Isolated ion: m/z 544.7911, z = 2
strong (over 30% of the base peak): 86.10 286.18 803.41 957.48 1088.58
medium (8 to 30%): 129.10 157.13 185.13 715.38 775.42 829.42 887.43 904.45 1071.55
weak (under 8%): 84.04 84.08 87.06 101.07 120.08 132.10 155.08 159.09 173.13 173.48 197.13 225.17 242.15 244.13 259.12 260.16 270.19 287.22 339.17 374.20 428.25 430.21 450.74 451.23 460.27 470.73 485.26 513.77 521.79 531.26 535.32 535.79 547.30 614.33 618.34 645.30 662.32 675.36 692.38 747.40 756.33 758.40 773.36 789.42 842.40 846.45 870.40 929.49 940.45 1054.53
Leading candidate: ALDKWTNQL
Est. probability: 99%
Mods: none
Monoisotopic mass: 1087.5662 Da
Intensity explained: 56%
Bond coverage: 7 of 8
Neutral mass: 1087.568 Da
Order not fixed by the main ion series: A1-L2
Peak assignments: 1088.58 [precursor], 957.48 [b_8], 86.10 [imm L/I], 157.13 [a_2], 904.45 [y_7], 185.13 [b_2], 829.42 [b_7], 887.43 [y_7-NH3], 715.38 [b_6], 84.04 [imm Q-NH3], 535.79 [precursor-H2O^2+], 132.10 [y_1], 101.07 [imm Q], 614.33 [b_5], 242.15 [y_2-H2O], 84.08 [imm K-NH3], 940.45 [b_8-NH3], 159.09 [imm W], 260.16 [y_2], 374.20 [y_3], 430.21 [internal DKW], 789.42 [y_6], 929.49 [a_8], 428.25 [b_4], 87.06 [imm N], 470.73 [b_8-NH3^2+], 531.26 [internal DKWT]

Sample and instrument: Source organism: Homo sapiens. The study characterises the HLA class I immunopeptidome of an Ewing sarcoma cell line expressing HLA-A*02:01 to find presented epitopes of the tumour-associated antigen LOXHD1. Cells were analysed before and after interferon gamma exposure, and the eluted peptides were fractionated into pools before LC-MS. Conditions of this sample: run type: fraction series; strain: SK-N-MC expressing HLA-A*02:01; material: cells; health: Ewing sarcoma; treatment: untreated; extract: HLA class I peptides (bb7.2 immunoprecipitation); fraction: 1. These peptides were analyzed without prior protease digestion. Measured on Orbitrap Fusion.